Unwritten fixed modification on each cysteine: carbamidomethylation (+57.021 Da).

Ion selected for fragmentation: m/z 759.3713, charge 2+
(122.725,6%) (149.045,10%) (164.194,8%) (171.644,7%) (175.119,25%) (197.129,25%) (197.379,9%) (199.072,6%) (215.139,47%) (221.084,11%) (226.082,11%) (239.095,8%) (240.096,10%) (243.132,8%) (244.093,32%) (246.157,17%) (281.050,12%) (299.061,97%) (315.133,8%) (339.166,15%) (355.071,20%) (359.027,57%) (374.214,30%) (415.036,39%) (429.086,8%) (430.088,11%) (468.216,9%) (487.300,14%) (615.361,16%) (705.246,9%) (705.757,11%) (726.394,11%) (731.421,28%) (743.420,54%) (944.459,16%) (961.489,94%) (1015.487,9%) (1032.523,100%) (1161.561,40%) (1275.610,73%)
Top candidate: EINEAW[Dioxidation]QQLQAR
Conf.: 90%
Other possibilities: none
Formula: C64H100N20O23 | Intensity explained: 62% | Cleavages seen: 10 of 11 | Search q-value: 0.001 | Residues the ladder does not order: E1-I2
Ion assignments:
ion	m/z
y1+	175.119
a2+	215.139
internal NE-H2O	226.082
b2+	243.132
internal NE	244.093
y2+	246.157
internal NEA	315.133
b3-H2O+	339.166
y3+	374.214
b4-H2O+	468.216
y4+	487.300
y5+	615.361
y6-NH3+	726.394
y6+	743.420
y7-NH3+	944.459
y7+	961.489
y8-NH3+	1015.487
y8+	1032.523
y9+	1161.561
y10+	1275.610

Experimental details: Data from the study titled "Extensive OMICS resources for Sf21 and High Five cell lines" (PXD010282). Organisms in this study: Spodoptera frugiperda and Trichoplusia ni. Conditions of this sample: strain: High Five; material: cells; extract: tryptic peptides, high pH reversed-phase prefractionated; method: MaxQuant Andromeda peak list, HCD FTMS. Digestion of the proteins employed trypsin. The software merged each recognised isotope cluster into one peak at charge 1.